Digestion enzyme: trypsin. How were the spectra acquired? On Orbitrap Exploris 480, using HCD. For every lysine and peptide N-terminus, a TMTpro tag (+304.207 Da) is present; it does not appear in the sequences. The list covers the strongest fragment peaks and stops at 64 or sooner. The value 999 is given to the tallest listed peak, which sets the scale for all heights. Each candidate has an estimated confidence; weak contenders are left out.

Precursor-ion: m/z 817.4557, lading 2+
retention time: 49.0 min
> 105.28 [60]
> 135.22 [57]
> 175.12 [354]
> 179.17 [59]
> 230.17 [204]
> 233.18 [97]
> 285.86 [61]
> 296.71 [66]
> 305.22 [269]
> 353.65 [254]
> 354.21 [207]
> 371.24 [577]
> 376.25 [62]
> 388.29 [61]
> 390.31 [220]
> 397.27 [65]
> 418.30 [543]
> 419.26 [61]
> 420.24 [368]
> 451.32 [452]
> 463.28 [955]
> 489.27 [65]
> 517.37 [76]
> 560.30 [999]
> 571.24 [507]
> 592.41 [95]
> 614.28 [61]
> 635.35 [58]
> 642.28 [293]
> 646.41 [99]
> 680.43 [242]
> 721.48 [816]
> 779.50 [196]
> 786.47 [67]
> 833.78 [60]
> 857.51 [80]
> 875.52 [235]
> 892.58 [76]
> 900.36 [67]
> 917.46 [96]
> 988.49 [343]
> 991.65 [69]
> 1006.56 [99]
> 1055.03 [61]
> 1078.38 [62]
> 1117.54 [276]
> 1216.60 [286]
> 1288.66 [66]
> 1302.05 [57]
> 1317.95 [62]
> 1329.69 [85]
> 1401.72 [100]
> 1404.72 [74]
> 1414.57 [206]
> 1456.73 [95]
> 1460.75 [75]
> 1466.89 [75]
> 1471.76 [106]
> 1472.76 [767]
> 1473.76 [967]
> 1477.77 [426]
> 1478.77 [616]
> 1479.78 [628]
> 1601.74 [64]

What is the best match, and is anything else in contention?
LVEASAMQEPVR (confidence 0.99)

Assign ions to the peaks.
* 371.24 = y3
* 418.30 = b1
* 175.12 = y1
* 988.49 = y9
* 1216.60 = y11
* 1117.54 = y10
* 305.22 = cleaved tag
* 875.52 = b6
* 390.31 = a1
* 354.21 = y3-NH3
* 646.41 = b3
* 1006.56 = b7
* 917.46 = y8
* 857.51 = b6-H2O
* 517.37 = b2
* 786.47 = b5-H2O

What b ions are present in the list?
b1, b2, b3, b6 and b7.

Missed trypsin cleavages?
Missed sites: 0.

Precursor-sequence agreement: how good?
Taking 817.4488 as the calculated m/z, the error equals +8.5 ppm.

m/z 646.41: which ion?
m/z 646.41 corresponds to b3, i.e. the first 3 residues (LVE), charge 1+.